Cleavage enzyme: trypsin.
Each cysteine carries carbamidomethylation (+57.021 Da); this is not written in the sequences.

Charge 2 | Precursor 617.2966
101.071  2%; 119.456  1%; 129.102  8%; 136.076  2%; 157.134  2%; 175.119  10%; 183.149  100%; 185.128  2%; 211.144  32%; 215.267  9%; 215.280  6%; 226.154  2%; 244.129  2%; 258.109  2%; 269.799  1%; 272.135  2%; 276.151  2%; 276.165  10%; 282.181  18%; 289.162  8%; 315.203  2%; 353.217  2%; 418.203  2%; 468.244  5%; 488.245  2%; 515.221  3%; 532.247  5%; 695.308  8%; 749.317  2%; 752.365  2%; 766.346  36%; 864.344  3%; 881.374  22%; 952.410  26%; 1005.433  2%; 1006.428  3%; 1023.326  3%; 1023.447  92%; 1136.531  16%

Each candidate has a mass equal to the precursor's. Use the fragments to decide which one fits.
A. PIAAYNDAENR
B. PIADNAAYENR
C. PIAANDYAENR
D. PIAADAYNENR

The answer is PIAADAYNENR, option D. Matched b and y ions stand at 10 for A, 8 for B, 10 for C and 14 for D.

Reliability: 99%
Annotated peaks:
136.08  Y immonium
157.13  internal-IA-CO
175.12  y1
183.15  a2
185.13  internal-IA
211.14  b2
258.11  internal-AAD
272.14  y2-NH3
282.18  b3
289.16  y2
353.22  b4
418.20  y3
468.24  b5
515.22  y4-NH3
532.25  y4
695.31  y5
749.32  y6-NH3
766.35  y6
864.34  y7-NH3
881.37  y7
952.41  y8
1005.43  y9-H2O
1006.43  y9-NH3
1023.45  y9
1136.53  y10